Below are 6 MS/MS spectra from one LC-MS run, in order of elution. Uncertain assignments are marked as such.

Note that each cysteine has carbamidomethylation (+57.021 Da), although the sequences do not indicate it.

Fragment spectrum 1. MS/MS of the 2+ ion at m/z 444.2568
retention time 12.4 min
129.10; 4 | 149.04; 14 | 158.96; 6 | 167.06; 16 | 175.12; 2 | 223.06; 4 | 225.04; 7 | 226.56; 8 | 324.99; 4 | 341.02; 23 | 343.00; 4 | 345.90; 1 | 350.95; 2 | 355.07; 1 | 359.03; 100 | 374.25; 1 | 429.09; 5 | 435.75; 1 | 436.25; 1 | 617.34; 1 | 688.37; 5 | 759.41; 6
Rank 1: KAAQDAKR
Match confidence: 0.90
Alternative assignments: none in contention
PTMs: none
Precursor error: +0.7 ppm
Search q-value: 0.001
Observed mass: 886.499 Da
Explained peaks: y1 175.12, y3 374.25, precursor-17^2 435.75, precursor-17^2 iso1 436.25, y5 617.34, y6 688.37, y7 759.41

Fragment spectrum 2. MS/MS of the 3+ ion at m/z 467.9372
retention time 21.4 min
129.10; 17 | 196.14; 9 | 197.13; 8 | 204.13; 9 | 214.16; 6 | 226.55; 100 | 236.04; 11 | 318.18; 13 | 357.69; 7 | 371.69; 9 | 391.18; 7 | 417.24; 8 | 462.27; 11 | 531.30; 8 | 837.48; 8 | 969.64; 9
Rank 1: QLVSHGHILVNGK
Match confidence: 0.90
Alternative assignments: none in contention
PTMs: none
Precursor error: +0.7 ppm
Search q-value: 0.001
Observed mass: 1400.790 Da
Explained peaks: y1-18 129.10, y2 204.13, a2 214.16, y3 318.18, b7-17^2 371.69, y4 417.24, precursor-17^3 462.27, y10^2 531.30, y8 837.48

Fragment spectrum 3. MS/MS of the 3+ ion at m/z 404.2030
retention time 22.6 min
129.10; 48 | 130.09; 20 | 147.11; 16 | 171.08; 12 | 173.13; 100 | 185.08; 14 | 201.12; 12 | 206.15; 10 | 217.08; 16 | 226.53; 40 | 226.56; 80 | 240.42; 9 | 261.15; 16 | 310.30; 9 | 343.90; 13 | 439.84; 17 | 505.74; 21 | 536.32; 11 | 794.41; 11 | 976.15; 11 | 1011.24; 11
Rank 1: SITDEEFKNK
Match confidence: 0.99
Alternative assignments: none in contention
PTMs: none
Precursor error: -0.5 ppm
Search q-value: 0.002
Observed mass: 1209.587 Da
Explained peaks: y1-18 129.10, y1-17 130.09, y1 147.11, a2 173.13, b2 201.12, int TD 217.08, y2 261.15, y8^2 505.74, y4 536.32, y6 794.41

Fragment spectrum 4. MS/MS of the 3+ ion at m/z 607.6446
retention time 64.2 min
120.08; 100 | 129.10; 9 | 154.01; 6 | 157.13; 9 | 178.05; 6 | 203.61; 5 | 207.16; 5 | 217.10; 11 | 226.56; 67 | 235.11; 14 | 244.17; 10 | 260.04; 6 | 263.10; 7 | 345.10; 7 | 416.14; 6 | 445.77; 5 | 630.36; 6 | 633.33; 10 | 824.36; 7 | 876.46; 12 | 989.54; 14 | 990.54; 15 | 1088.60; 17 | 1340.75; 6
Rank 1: FDDNAAVVLDKFNQPK
Match confidence: 0.90
Alternative assignments: none in contention
PTMs: none
Precursor error: +0.8 ppm
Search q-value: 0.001
Observed mass: 1819.912 Da
Explained peaks: immonium F 120.08, y1-18 129.10, a2 235.11, y2 244.17, b2 263.10, int DDN 345.10, int DDNA 416.14, y5 633.33, y7 876.46, y8 989.54, y8 iso1 990.54, y9 1088.60

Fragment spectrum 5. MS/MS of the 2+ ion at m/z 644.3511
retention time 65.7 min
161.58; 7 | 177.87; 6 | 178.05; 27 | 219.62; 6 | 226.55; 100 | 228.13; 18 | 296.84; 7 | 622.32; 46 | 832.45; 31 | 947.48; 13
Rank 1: GGLLDPIPGGTYK
Match confidence: 0.90
Alternative assignments: none in contention
PTMs: none
Precursor error: +0.5 ppm
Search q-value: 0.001
Observed mass: 1286.688 Da
Explained peaks: b3 228.13, y6 622.32, y8 832.45, y9 947.48

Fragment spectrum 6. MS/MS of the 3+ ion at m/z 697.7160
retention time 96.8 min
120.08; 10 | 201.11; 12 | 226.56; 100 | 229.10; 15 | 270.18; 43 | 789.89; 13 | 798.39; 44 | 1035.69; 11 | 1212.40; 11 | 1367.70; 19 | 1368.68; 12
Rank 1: IGVLLPMTGGLSAFGDWTKK
Match confidence: 0.60
Alternative assignments: something unlisted - 0.40
Observed mass: 2090.126 Da
Explained peaks: immonium F 120.08, int PM-28 201.11, int PM 229.10, b3 270.18, y15-17^2 789.89, y15^2 798.39, y13 1367.70

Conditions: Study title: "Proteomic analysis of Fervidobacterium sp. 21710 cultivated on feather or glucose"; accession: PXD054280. Conditions of this sample: organism: Fervidobacterium sp; strain: DSM 21710; genome: CP126500. The sample was digested using trypsin. Note that the instrument was Orbitrap Exploris 480.